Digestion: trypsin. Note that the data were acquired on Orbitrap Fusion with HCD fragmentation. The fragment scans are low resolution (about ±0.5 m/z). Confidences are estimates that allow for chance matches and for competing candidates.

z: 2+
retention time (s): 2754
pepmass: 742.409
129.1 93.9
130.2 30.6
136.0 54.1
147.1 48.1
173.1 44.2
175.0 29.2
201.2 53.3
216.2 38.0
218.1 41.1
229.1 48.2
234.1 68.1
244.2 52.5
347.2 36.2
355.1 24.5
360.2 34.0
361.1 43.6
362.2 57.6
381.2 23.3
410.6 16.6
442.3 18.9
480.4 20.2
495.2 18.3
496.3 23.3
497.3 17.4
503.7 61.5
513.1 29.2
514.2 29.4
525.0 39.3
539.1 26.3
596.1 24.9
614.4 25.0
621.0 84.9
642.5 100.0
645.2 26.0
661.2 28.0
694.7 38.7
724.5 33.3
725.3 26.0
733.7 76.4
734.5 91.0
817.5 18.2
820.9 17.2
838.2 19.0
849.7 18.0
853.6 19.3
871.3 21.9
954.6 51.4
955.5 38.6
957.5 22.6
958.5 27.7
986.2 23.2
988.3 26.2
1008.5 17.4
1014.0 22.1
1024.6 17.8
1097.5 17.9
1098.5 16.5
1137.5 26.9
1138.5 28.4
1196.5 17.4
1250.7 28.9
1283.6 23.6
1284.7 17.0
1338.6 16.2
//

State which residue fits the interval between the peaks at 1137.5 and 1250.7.
Difference 113.2, in line with leucine or isoleucine (L/I) (residue mass 113.1).

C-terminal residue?
Lysine, symbol K.

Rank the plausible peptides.
QDERPPLTSLLSK
Conf.: 98%
Other candidates: none

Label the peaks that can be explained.
129.1 = y1-H2O, 621.0 = y11 2+, 733.7 = prec-H2O 2+, 234.1 = y2, 362.2 = b6 2+, 244.2 = b2, 147.1 = y1, 955.5 = y9, 347.2 = y3, 1250.7 = b11, 1137.5 = b10, 355.1 = b3-H2O, 381.2 = y7 2+, 442.3 = y4-H2O, 1024.6 = b9, 1338.6 = y12-NH3

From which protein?
Cytoskeleton-associated protein 5-A (ckap5-a, Q9PT63), residues 1986 to 1998 (shared; other genes: 5).

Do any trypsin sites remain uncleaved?
Count: 0.

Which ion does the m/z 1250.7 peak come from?
m/z 1250.7 is assigned as b11, that is, the first 11 residues (QDERPPLTSLL), charge 1+.